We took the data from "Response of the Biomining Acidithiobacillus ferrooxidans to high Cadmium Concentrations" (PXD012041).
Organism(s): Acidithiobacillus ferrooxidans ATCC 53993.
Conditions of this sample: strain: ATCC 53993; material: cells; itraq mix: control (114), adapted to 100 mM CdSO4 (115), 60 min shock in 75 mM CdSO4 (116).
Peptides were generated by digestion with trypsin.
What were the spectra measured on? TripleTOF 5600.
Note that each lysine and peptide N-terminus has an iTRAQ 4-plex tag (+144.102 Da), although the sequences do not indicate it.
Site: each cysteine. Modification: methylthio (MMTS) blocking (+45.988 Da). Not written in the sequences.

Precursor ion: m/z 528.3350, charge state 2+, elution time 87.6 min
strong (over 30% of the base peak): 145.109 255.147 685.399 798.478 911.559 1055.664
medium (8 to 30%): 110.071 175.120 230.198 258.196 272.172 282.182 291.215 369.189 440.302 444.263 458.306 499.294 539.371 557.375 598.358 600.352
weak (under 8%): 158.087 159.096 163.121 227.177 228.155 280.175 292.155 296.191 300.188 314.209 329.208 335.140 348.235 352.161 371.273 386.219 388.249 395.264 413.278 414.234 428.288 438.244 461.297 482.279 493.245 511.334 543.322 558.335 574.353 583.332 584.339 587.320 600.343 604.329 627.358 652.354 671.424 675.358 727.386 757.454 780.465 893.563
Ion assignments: [(145.11, "cleaved tag"), (175.12, "y1"), (230.20, "a1"), (255.15, "y2-17"), (258.20, "b1"), (272.17, "y2"), (282.18, "int. LSV-18"), (300.19, "int. LSV"), (369.19, "y3-17"), (371.27, "b2"), (386.22, "y3"), (414.23, "int. SVIN"), (440.30, "b3-18"), (458.31, "b3"), (482.28, "y4-17"), (499.29, "y4"), (539.37, "b4-18"), (557.38, "b4"), (598.36, "y5"), (685.40, "y6"), (780.47, "y7-18"), (798.48, "y7"), (1055.66, "precursor")]
Ranked matches:
1. ILSVINPR (confidence 99%)
Chemical formula: C45[13C]3H86N13[15N]O12 | Calculated monoisotopic mass: 1054.6621 Da | Measured neutral mass: 1054.655 Da | Stretches of unproven order: none